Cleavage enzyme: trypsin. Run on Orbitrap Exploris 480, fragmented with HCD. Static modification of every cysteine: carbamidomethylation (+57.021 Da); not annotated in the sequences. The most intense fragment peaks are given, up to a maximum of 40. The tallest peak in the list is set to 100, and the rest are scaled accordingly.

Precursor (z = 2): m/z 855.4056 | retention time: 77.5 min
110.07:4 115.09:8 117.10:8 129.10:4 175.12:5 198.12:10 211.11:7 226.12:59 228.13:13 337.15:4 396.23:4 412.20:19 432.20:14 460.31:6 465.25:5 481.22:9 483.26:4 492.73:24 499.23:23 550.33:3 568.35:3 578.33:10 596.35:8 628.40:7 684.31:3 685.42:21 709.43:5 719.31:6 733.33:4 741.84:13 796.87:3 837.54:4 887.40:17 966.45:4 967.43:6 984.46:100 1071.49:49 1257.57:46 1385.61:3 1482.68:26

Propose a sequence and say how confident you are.
VQPQWSPPAGTEPCR, confident, 99%

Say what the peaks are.
175.12: y1; 198.12: int(QP-CO); 211.11: b2-NH3; 226.12: int(QP); 228.13: b2; 412.20: int(PQW); 432.20: y3; 492.73: y9^2; 499.23: int(PQWS); 684.31: y12-H2O^2; 719.31: y6; 733.33: y13-NH3^2; 741.84: y13^2; 796.87: y14-H2O^2; 887.40: y8; 966.45: y9-H2O; 967.43: y9-NH3; 984.46: y9; 1071.49: y10; 1257.57: y11; 1482.68: y13

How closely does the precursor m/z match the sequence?
-1.5 ppm, based on a calculated m/z of 855.4068.